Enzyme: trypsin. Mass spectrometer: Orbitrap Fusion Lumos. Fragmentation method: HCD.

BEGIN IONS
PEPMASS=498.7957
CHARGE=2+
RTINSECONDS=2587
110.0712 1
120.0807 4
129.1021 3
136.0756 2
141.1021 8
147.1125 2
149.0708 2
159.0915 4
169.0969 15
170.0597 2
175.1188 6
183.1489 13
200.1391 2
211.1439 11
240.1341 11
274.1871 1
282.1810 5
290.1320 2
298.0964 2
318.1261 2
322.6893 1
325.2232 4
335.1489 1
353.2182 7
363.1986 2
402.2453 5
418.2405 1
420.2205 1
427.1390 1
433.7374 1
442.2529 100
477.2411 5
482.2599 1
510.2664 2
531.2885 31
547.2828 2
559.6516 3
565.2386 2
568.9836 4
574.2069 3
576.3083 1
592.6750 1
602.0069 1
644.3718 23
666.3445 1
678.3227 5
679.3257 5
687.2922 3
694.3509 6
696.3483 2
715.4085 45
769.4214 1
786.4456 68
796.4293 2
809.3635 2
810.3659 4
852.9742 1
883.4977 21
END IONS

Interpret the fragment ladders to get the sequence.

The precursor appears at m/z 498.7957 with charge 2+; its neutral mass is 995.577 Da.

The y series goes from the C-terminus, and its starting value is water plus a proton (19.018):
y1 175.1188: +156.1010 = R
y2 274.1871: +99.0683 = V
y3 402.2453: +128.0582 = Q
y4 531.2885: +129.0432 = E
y5 644.3718: +113.0833 = L/I
y6 715.4085: +71.0367 = A
y7 786.4456: +71.0371 = A
y8 883.4977: +97.0521 = P
Remainder from the last y ion to MH+: 113.09 = L/I

From the N-terminus, the b series, with one proton (1.007) as its origin:
b2 211.1439: +210.1366 = possibly L/I + P (order not shown)
b3 282.1810: +71.0371 = A
b4 353.2182: +71.0372 = A

With a calculated mass of 995.576 Da, LPAALEQVR is the matched peptide. Telling L from I takes more than these masses.

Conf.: 0.99
Marked peaks: 141.1021 [int PA-CO] | 169.0969 [int PA] | 175.1188 [y1] | 183.1489 [a2] | 211.1439 [b2] | 240.1341 [int PAA] | 274.1871 [y2] | 282.1810 [b3] | 322.6893 [y5²⁺] | 325.2232 [a4] | 353.2182 [b4] | 402.2453 [y3] | 433.7374 [y8-NH3²⁺] | 442.2529 [y8²⁺] | 482.2599 [int PAALE] | 531.2885 [y4] | 644.3718 [y5] | 715.4085 [y6] | 769.4214 [y7-NH3] | 786.4456 [y7] | 883.4977 [y8]